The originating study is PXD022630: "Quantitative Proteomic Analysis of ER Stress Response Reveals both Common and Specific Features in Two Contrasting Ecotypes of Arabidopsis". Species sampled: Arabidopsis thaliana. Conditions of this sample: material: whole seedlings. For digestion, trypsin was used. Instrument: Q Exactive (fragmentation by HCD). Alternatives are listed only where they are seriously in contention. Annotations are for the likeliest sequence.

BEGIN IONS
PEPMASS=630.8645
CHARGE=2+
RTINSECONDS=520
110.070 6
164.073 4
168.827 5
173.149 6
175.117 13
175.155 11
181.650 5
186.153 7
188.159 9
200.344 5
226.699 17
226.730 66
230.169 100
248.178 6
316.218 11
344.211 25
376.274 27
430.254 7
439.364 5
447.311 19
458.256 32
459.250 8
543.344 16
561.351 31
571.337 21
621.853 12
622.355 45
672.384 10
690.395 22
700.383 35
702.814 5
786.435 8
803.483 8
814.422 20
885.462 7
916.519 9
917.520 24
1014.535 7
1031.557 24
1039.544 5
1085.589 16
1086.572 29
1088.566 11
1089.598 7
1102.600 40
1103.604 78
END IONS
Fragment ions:
y1 +K[TMT6plex]	376.274
y2 +A	447.311
y3 +N	561.351
y4 +E	690.395
y5 +L	803.483
y6 +N	917.520
b1 +[TMT6plex]-N	344.211
b2 +N	458.256
b3 +L	571.337
b4 +E	700.383
b5 +N	814.422
b6 +A	885.462
y4-H2O	672.384
a1	316.218
a2	430.254
a3	543.344
a5	786.435
parent-NH3++	622.355
tag ion	230.169
Rank 1: [TMT6plex]-NNLENAK[TMT6plex]
P(correct): 99%
Lower-ranked matches: -
Modifications: a TMT 6/10/11-plex tag on the N-terminus and a TMT 6/10/11-plex tag on K7
Formula: C48[13C]8H95N13[15N]2O17
Theoretical neutral mass: 1259.7239 Da
Error: -7.5 ppm
Share of listed intensity explained: 53%
Bond coverage: 6 of 6
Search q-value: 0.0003
Neutral mass: 1259.714 Da